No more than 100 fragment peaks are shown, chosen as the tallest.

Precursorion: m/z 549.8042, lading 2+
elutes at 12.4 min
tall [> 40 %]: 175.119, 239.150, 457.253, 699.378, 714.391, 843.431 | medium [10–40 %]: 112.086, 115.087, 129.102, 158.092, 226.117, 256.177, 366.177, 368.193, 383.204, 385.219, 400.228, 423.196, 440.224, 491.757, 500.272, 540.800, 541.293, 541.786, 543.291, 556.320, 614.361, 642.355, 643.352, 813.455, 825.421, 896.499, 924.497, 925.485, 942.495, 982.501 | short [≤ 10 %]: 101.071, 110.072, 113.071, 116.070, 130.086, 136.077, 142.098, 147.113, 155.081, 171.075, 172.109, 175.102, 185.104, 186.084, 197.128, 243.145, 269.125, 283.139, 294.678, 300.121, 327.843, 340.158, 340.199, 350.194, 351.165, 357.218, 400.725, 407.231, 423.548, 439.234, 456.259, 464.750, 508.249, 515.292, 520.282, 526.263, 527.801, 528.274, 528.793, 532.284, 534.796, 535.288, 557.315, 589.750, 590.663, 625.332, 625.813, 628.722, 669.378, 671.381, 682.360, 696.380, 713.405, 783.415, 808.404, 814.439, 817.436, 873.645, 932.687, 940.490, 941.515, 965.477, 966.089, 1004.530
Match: VREASVGPQR
Certainty: 99%
Monoisotopic mass: 1097.5942 Da; Error: -0.3 ppm; Intensity explained: 73%; Precursor neutral mass: 1097.594 Da; Residues whose order the peaks leave open: P8-Q9
Assigned peaks:
175.119: y1
400.228: y3
457.253: y4
556.320: y5
643.352: y6
714.391: y7
843.431: y8
500.272: y9^2
256.177: b2
385.219: b3
456.259: b4
543.291: b5
642.355: b6
699.378: b7
350.194: b7^2
924.497: b9
158.092: y1-NH3
383.204: y3-NH3
440.224: y4-NH3
696.380: y7-H2O
825.421: y8-H2O
982.501: y9-NH3
491.757: y9-NH3^2
239.150: b2-NH3
368.193: b3-NH3
439.234: b4-NH3
526.263: b5-NH3
625.332: b6-NH3
682.360: b7-NH3
515.292: a5
614.361: a6
671.381: a7
896.499: a9
540.800: prec-H2O^2
541.293: prec-NH3^2
155.081: GP internal
226.117: PQ internal
283.139: GPQ internal
101.071: imm(Q)
112.086: imm(R-NH3)

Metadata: The sample: run type: standard. Fragmentation by HCD. The peptides are synthetic standards.